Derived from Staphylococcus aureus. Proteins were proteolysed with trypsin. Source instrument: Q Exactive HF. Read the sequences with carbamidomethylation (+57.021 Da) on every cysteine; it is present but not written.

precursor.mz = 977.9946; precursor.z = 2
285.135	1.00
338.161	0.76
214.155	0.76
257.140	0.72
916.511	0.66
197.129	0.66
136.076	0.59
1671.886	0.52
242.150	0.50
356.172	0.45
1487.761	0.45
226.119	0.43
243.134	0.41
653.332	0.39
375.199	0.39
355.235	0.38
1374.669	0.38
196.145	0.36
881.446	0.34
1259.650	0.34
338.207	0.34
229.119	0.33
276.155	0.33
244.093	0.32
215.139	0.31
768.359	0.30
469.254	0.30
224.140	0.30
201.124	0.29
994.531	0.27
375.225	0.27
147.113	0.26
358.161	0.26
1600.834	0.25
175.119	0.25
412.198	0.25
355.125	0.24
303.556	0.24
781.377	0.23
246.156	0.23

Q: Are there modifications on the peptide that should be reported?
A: No modification to report.

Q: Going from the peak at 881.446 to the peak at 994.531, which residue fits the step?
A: A difference of 113.085 is observed; it matches leucine or isoleucine (L/I), residue mass 113.084.

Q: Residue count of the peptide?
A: Its length is 16 residues.

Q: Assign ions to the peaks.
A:
* 136.076 = immonium Y
* 147.113 = y1
* 214.155 = a2
* 224.140 = b2-H2O
* 242.150 = b2
* 276.155 = y2
* 338.207 = b3-NH3
* 355.235 = b3
* 358.161 = internal-LED
* 375.225 = y3
* 653.332 = y5
* 768.359 = y6
* 781.377 = b7-NH3
* 881.446 = y7
* 994.531 = y8

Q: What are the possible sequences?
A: QLLEDQAYILDMFVEK (confidence 99%)

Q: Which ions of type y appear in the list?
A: y1, y2, y3, y5, y6, y7 and y8.

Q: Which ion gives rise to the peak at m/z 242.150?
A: The peak at m/z 242.150 belongs to b2, i.e. the first 2 residues (QL), charge 1+.

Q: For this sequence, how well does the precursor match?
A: The computed m/z is 977.9952; the error is therefore -0.6 ppm.

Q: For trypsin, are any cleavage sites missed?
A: No site was missed.